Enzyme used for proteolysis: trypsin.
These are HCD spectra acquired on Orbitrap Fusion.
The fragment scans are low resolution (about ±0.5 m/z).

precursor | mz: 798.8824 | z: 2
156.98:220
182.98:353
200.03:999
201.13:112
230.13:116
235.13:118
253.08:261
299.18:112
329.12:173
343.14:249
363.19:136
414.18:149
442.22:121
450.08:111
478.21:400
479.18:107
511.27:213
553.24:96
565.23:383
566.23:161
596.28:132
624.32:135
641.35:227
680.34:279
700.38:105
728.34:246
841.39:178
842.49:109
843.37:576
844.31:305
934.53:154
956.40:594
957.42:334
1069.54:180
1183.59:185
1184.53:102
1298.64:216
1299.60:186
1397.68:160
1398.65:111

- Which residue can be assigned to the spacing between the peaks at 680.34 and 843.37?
  The gap comes to 163.03. The residue that fits is tyrosine (Y), residue mass 163.06.

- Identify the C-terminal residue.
  P, that is, proline.

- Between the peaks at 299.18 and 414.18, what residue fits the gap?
  The gap comes to 115.00. The residue that fits is aspartate (D), residue mass 115.03.

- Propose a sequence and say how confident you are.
  AQVDNLLYDSPGAHP
Confidence: secure, 99%

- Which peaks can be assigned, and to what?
  200.03,b2+
956.40,y9+
843.37,y8+
478.21,y5+
565.23,y6+
182.98,b2-NH3+
957.42,y9+ 13C
844.31,y8+ 13C
680.34,y7+
253.08,y2+
641.35,b6+
1298.64,y12+
511.27,b5-NH3+
1299.60,y12+ 13C
1183.59,y11+
1069.54,y10+
566.23,y6+ 13C
1397.68,y13+
414.18,b4+
363.19,y4-H2O+
624.32,b6-NH3+
235.13,y2-H2O+
299.18,b3+
1398.65,y13+ 13C
479.18,y5+ 13C
1184.53,y11+ 13C

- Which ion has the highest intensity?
  Ion: b2+. m/z: 200.03. Corresponds to the first 2 residues (AQ), charge 1+.

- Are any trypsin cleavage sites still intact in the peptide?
  None present.

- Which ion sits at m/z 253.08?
  The ion observed at m/z 253.08 is y2+. It represents the last 2 residues (HP), charge 1+.